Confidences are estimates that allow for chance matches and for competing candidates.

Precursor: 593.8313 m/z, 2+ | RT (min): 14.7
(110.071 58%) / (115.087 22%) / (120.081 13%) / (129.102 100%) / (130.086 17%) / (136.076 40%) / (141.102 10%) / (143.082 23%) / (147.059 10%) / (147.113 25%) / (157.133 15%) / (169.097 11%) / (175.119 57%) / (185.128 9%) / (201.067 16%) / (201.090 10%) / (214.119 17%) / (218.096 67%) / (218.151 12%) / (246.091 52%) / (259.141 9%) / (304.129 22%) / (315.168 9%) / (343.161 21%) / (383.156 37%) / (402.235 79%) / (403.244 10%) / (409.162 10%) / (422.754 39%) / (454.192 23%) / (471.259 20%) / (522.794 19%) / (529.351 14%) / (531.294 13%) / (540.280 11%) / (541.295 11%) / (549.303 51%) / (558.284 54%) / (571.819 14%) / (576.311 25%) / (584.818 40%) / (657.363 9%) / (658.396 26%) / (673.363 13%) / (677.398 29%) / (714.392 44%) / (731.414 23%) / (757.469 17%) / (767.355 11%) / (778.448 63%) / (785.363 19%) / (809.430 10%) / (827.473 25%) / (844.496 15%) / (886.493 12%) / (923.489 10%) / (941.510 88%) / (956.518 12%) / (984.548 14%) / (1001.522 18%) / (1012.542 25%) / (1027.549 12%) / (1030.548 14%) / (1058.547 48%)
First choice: KGDEVEIIAGR
Estimated confidence: probable, 90%
Next best: AAAELGTLRER (outside chance, 5%)
Different peptides fit this precursor.
Elemental formula: C50H87N15O18 | Theoretical neutral mass: 1185.6354 Da | Matched intensity: 16% | Cleavages seen: 7 of 10 | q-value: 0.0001 | Source protein: Large ribosomal subunit protein uL24 (rplX, B2UQM2) | Order taken from the database: I7-G10
Peaks accounted for under the best match: y1 at 175.119, y10 at 1058.547, precursor-H2O²⁺ at 584.818, y6 at 658.396, b10 at 1012.542, y9 at 1001.522, y7 at 757.469, y5 at 529.351, y8 at 886.493, b2-NH3 at 169.097

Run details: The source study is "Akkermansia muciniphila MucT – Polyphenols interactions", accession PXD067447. Species sampled: Akkermansia muciniphila ATCC BAA-835. Sample conditions: strain: MucT (ATCC BAA-835); material: cells; medium: basal medium; treatment: vehicle control; time: 21 h. The proteins had been digested by trypsin. Fragmentation was carried out by HCD, with Orbitrap Exploris 480 as the instrument.